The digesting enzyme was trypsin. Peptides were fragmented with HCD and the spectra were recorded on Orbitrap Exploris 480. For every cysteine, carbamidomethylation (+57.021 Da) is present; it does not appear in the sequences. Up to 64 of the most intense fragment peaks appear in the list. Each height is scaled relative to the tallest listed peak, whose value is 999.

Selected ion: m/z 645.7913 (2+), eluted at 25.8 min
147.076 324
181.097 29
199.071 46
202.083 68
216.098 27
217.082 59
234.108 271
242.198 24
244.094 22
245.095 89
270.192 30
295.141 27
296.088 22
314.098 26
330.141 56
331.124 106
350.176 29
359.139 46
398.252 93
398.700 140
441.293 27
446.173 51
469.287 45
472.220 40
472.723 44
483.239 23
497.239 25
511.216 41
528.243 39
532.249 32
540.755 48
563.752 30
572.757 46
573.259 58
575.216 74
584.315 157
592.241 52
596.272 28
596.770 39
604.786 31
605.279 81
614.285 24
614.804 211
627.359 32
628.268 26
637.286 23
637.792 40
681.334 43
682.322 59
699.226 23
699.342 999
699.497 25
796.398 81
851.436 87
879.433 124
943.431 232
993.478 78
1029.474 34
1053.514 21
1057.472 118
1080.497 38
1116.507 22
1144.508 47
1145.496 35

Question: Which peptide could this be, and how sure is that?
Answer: RLQADDPM[Oxidation]NSQ - confident

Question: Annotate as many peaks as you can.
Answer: b6 699.342; y1 147.076; y2 234.108; b8 943.431; b5 584.315; b7++ 398.700; b8-CH4SO 879.433; b9 1057.472; y3-NH3 331.124; b3 398.252; int(PM[Oxidation]) 245.095; b7 796.398; b9-CH4SO 993.478; y5-NH3 575.216; int(NS) 202.083; y2-NH3 217.082; b6-NH3 682.322; b10++ 13C 573.259; y3-H2O 330.141; y5 592.241; int(PM[Oxidation]NS) 446.173; b10 1144.508; b10++ 572.757; int(PM[Oxidation]N) 359.139; b4 469.287; b8++ 13C 472.723; b6-H2O 681.334; b8++ 472.220; y5-CH4SO 528.243; a9 1029.474; b2 270.192; b10-H2O++ 563.752; b6++ 350.176; y2-H2O 216.098; a4 441.293; a2 242.198; a10 1116.507

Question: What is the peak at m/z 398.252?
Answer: Ion: b3. m/z: 398.252. Corresponds to the first 3 residues (RLQ), charge 1+.